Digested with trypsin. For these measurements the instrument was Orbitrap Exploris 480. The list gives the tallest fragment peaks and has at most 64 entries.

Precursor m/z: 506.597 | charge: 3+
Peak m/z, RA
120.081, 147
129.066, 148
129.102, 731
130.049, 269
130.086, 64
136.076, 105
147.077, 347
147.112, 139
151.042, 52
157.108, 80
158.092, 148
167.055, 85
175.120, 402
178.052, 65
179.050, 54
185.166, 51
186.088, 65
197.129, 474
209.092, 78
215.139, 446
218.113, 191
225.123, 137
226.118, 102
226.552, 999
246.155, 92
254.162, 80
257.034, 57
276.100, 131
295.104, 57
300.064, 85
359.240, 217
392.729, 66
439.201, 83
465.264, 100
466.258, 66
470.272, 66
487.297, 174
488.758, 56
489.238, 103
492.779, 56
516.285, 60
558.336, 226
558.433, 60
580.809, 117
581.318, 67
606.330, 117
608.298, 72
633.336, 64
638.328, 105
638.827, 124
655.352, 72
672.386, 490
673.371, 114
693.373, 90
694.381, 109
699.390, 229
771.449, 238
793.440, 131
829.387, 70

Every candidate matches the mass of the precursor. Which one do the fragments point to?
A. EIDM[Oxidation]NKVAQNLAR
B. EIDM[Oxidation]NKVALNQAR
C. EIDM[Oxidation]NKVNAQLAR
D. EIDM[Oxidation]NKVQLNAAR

Select C (EIDM[Oxidation]NKVNAQLAR). Matched fragment ions of the b and y series: 7 for A, 6 for B, 9 for C and 6 for D.

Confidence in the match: almost certain
Assignments: 157.108 (y1-18), 158.092 (y1-17), 175.120 (y1), 215.139 (a2), 225.123 (b2-18), 246.155 (y2), 359.240 (y3), 470.272 (y4-17), 487.297 (y4), 558.336 (y5), 580.809 (y10^2+), 606.330 (y11-64^2+), 638.328 (y11^2+), 638.827 (y11^2+ isotope), 655.352 (y6-17), 672.386 (y6), 771.449 (y7), 829.387 (b7-17)